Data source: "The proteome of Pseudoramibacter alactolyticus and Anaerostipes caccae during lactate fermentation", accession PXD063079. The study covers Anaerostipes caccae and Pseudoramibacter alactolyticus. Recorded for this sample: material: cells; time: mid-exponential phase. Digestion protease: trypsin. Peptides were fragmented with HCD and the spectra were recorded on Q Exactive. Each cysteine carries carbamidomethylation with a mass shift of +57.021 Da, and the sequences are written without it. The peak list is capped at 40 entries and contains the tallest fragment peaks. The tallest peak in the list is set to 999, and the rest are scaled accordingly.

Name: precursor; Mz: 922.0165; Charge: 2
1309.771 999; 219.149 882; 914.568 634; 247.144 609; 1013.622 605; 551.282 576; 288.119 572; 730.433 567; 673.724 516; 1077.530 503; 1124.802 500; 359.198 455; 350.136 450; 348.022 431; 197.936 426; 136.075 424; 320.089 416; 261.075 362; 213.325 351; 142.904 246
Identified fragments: a2 = 219.149, b2 = 247.144, int. ADT = 288.119, y6 = 730.433, y9 = 1013.622, y12 = 1309.771
Assignment: VFADTPQAVLALILDEK
P(correct): 90%
Competing matches: -
Modified residues: none; Molecular formula: C85H139N19O26; Calculated mass: 1842.0139 Da; Precursor error: +2.5 ppm